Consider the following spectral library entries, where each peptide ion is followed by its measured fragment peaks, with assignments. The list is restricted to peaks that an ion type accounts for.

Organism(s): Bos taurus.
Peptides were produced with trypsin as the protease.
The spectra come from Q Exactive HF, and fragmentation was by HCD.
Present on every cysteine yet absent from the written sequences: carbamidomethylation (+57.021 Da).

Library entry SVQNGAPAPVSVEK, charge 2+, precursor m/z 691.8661
129.101 83 y1-H2O
130.085 44 y1-NH3
147.112 113 y1
159.113 374 a2
169.096 87 b2-H2O
187.107 173 b2
197.128 44 internal PV
215.114 45 internal QN-CO
243.108 145 internal QN
258.147 53 y2-H2O
266.151 60 internal PAP
276.156 49 y2
284.160 55 internal PVS
297.156 46 b3-H2O
300.129 77 internal QNG
315.163 105 b3
365.219 127 internal PAPV
371.166 64 internal QNGA
413.735 43 y8²⁺
462.256 145 y4
469.202 60 b5-NH3
551.315 42 internal PAPVSV
589.812 129 y12-H2O²⁺
658.375 388 y6
729.413 45 y7
826.464 999 y8
897.505 87 y9
954.527 172 y10
1051.544 52 y11-NH3
1068.575 145 y11
1179.605 46 y12-NH3
Confidence: 0.99

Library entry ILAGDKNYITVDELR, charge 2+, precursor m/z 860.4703
136.074 180 imm. Y
175.118 478 y1
199.180 704 a2
201.124 156 internal TV
215.141 278 internal IT
227.175 662 b2
243.136 467 internal EL
288.205 327 y2
358.160 179 internal DEL
417.245 369 y3
470.259 314 b5
532.273 178 y4
695.371 142 b7-NH3
712.390 182 b7
732.386 613 y6
747.383 605 y13²⁺
803.927 409 y14²⁺
845.471 628 y7
851.961 157 p-NH3²⁺
875.468 190 b8
1008.533 787 y8
1105.558 119 y9-NH3
1122.577 999 y9
1250.677 361 y10
1422.724 293 y12
1476.730 138 y13-NH3
1493.755 544 y13
Confidence: 0.99